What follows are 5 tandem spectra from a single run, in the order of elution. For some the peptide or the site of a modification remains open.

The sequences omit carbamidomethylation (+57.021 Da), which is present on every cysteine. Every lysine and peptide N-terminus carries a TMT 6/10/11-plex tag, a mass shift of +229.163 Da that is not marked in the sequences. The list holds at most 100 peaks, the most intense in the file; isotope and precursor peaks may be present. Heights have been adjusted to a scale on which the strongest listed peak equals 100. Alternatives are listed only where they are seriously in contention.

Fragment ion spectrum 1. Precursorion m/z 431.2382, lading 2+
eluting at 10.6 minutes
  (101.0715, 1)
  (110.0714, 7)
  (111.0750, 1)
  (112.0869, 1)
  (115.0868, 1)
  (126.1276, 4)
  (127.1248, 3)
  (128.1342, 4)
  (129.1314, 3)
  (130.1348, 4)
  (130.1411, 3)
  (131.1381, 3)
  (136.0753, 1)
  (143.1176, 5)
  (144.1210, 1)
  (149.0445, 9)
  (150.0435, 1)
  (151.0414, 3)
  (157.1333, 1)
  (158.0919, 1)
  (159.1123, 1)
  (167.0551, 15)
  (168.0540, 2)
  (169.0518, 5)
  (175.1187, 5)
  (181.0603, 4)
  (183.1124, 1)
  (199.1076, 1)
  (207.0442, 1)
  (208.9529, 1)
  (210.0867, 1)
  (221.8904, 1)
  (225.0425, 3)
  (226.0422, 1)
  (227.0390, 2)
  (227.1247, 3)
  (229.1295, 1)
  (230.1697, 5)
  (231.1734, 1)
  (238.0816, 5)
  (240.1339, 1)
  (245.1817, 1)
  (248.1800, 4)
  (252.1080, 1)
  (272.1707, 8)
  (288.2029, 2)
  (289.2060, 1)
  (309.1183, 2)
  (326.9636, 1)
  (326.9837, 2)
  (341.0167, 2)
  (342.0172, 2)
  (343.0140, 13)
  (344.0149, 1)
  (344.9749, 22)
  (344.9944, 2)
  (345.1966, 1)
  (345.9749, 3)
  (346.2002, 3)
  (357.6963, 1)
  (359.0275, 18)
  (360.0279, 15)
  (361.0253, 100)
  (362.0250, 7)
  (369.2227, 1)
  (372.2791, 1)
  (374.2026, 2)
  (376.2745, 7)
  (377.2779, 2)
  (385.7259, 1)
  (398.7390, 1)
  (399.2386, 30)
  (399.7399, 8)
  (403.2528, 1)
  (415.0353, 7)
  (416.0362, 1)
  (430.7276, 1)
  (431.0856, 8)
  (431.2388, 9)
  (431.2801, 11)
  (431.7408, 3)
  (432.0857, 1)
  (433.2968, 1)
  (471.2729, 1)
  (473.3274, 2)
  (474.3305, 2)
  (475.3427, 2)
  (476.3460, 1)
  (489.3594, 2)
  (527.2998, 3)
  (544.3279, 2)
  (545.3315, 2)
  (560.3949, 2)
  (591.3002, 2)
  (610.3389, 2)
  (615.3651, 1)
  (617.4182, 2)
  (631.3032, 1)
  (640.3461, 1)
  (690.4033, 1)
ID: none found

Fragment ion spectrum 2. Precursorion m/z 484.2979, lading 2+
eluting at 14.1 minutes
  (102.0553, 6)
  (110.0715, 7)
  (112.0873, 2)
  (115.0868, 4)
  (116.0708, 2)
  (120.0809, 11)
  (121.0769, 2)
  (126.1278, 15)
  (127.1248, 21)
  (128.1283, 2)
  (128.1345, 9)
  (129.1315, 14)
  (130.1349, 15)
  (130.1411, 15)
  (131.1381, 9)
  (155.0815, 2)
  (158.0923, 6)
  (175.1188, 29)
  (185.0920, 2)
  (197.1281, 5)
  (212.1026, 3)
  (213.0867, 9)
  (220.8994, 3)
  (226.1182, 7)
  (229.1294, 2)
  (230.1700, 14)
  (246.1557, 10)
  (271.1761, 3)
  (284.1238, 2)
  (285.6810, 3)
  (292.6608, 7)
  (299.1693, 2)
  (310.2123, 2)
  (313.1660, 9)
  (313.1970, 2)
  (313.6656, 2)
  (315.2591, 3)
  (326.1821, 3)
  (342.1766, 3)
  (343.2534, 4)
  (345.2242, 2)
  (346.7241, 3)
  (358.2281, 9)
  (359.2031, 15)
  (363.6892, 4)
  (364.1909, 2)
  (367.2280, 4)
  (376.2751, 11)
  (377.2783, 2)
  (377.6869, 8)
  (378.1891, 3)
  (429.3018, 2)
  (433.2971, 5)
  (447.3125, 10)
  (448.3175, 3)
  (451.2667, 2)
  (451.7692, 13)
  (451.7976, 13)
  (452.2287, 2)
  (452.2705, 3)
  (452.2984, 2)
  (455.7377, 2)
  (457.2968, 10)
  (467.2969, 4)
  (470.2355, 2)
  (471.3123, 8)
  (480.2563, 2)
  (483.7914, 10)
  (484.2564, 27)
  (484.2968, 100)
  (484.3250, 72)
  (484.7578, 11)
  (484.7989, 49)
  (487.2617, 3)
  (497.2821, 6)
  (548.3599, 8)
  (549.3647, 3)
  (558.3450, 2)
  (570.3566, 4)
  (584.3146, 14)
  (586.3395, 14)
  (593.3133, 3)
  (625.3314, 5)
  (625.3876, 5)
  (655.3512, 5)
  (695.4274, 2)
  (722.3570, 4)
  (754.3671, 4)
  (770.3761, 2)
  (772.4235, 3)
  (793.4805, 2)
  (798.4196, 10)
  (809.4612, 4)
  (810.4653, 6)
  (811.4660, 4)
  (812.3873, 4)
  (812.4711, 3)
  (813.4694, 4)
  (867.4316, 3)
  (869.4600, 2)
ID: IQPGPAR, probability 70%
Assignments: precursor++ 484.2968, precursor++ isotope 484.7989, y1 175.1188, reporter 127.1248, reporter 126.1278, reporter 130.1349, reporter 130.1411, intact tag 230.1700, reporter 129.1315, y2 246.1557, reporter 131.1381, reporter 128.1345, b2 471.3123, y1-NH3 158.0923, y5 497.2821, b4 625.3876, b1 343.2534, a1 315.2591, y3-NH3 326.1821, b6 793.4805, imm R-NH3 112.0873, y5-NH3 480.2563, reporter 128.1283, y2-NH3 229.1294
Apparently also in the isolation window: QVEPDAPQPSR (3+), giving y3 359.2031, b2 457.2968, y4 487.2617, y5 584.3146, b3 586.3395, y6 655.3512, y7 770.3761, b5 798.4196, y8 867.4316, b6 869.4600

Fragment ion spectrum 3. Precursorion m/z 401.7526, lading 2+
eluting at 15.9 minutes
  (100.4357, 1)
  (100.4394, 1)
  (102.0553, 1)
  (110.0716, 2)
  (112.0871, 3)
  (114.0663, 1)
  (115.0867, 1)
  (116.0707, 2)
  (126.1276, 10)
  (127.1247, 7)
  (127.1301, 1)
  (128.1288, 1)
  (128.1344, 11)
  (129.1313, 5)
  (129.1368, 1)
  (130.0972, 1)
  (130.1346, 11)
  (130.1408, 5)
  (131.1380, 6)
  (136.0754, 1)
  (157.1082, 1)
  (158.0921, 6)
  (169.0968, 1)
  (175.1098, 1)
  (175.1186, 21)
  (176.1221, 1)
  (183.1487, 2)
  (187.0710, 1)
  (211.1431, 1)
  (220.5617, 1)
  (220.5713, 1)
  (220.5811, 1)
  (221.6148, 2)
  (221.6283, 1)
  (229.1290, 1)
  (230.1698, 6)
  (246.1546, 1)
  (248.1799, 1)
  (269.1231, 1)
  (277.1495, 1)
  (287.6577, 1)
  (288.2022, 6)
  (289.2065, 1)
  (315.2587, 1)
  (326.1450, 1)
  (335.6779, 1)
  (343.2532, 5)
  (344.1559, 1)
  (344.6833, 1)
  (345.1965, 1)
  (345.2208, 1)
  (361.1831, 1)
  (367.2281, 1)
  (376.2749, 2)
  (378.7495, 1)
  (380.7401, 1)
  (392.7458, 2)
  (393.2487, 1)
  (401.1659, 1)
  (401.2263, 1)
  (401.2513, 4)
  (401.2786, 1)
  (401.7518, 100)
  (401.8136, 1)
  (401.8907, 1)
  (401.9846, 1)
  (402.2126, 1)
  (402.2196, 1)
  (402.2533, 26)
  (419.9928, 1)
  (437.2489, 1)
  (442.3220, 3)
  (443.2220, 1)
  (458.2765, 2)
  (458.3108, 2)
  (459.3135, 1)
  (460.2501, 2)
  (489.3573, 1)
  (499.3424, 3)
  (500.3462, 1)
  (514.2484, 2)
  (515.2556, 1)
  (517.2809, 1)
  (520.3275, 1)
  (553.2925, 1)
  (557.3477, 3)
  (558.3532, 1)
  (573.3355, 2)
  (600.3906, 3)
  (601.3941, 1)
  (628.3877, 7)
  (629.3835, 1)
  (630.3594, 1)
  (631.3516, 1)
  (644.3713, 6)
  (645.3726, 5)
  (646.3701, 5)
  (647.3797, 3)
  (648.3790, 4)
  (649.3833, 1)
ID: unidentified

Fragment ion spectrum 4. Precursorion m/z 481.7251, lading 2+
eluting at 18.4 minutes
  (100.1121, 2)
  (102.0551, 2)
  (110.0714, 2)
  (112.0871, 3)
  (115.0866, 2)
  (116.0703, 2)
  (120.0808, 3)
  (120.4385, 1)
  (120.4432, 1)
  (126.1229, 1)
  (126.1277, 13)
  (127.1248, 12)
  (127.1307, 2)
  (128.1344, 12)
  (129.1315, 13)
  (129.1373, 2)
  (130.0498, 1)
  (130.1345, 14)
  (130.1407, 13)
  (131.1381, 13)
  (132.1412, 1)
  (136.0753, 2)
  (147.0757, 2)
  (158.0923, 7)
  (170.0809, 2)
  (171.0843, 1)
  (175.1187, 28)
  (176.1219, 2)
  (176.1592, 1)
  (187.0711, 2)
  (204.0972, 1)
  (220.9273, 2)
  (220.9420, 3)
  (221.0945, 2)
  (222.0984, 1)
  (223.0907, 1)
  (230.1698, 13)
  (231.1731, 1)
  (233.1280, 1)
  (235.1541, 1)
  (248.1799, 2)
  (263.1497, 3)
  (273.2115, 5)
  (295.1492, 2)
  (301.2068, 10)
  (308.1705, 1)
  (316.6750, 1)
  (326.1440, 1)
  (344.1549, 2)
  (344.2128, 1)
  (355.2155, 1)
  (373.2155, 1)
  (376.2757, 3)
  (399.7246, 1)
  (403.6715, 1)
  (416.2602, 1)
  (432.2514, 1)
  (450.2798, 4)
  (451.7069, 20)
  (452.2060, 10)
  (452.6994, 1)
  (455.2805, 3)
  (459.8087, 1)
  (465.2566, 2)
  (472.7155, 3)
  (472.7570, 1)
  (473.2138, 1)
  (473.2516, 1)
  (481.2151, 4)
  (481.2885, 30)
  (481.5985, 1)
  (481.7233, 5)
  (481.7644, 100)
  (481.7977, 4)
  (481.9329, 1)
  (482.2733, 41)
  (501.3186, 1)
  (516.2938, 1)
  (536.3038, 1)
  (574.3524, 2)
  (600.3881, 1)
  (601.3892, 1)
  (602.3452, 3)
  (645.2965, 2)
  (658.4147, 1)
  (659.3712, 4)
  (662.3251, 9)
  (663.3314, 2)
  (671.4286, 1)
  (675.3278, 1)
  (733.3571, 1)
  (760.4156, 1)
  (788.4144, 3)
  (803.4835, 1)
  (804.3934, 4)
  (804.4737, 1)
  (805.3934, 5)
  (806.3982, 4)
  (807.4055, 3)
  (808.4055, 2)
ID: no confident match

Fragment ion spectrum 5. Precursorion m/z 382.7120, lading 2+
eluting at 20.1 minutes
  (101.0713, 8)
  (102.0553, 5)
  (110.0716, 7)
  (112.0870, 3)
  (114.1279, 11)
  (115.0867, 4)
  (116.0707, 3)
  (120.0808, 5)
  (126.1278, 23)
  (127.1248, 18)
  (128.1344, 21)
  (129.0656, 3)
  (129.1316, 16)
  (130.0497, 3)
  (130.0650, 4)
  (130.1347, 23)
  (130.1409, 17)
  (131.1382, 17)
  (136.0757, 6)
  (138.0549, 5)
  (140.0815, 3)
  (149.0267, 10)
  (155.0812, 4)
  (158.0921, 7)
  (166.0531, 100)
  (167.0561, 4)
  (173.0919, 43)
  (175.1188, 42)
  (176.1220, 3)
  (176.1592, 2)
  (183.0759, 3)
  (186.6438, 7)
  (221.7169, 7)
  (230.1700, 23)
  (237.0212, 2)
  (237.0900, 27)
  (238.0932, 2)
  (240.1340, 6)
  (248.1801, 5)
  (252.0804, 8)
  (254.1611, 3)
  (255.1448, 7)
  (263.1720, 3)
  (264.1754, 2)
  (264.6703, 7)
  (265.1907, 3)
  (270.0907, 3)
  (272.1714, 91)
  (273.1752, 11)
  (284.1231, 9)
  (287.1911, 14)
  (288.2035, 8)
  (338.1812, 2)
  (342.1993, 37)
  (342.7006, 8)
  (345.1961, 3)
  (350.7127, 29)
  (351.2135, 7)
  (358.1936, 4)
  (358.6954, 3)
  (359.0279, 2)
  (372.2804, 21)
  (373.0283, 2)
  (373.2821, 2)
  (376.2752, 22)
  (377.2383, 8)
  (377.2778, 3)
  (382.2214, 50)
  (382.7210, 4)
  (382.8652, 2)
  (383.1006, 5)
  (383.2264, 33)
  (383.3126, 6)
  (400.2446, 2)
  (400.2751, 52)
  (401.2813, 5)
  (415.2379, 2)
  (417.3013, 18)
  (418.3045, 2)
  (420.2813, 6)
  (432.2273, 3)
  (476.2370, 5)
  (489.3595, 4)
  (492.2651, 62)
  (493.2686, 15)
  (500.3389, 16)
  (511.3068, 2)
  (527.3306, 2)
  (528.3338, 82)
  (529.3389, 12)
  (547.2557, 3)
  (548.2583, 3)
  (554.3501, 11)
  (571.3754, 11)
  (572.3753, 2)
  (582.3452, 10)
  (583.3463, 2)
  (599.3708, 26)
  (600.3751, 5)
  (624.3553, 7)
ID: not identified

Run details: Sampled organism(s): Oceanidesulfovibrio marinus. Sample conditions: run type: fraction series; strain: CS1; material: cells. Protease for the digest: trypsin. MS instrument: Q Exactive Plus | fragmentation: HCD.